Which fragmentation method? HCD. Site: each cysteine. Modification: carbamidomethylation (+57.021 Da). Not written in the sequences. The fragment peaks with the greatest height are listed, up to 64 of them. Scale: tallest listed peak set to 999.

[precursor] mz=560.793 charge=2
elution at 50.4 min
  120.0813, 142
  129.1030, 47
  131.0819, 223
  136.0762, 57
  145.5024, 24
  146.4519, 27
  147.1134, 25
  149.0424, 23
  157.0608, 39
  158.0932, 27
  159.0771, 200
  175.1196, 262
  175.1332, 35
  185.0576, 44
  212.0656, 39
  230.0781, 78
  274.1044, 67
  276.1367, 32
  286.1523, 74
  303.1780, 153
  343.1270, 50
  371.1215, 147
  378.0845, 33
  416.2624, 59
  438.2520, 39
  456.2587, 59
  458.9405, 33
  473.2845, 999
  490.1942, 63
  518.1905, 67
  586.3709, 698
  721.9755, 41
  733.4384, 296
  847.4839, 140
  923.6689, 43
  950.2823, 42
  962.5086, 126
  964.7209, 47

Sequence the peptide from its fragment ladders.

With m/z 560.793 and charge 2+, the precursor has a neutral mass of 1119.571 Da.

Stepping through the y ions from the C-terminus, beginning from water plus a proton (19.018):
y1 175.1196: +156.1018 = R
y2 303.1780: +128.0584 = Q
y3 416.2624: +113.0844 = L/I
y4 473.2845: +57.0221 = G
y5 586.3709: +113.0864 = L/I
y6 733.4384: +147.0675 = F
y7 847.4839: +114.0455 = N
y8 962.5086: +115.0247 = D
Remaining mass between the last y ion and MH+: 158.07 = perhaps A + S, or G + T (order unknown)

Reading from the N-terminal end, the b series starts at a proton (1.007):
b2 159.0771: +158.0698 = perhaps A + S, or G + T (order unknown)
b3 274.1044: +115.0273 = D

That gives [158.0698 Da]DNFLGLQR; these steps do not settle the rest. Read L as L or I.

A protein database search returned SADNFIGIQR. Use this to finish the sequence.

- SA: calculated 158.069, observed 158.0698
Calculated mass 1119.567 Da; observed 1119.571 Da.

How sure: near certain, 99%
Fragment annotation:
y1 175.12
y2 303.18
y3 416.26
y4 473.28
y5 586.37
y6 733.44
y7 847.48
y8 962.51
b2 159.08
b3 274.10
y1-17 158.09
y2-17 286.15
y4-17 456.26
b4-17 371.12
b5-17 518.19
a2 131.08
internal-DN 230.08
F immonium 120.08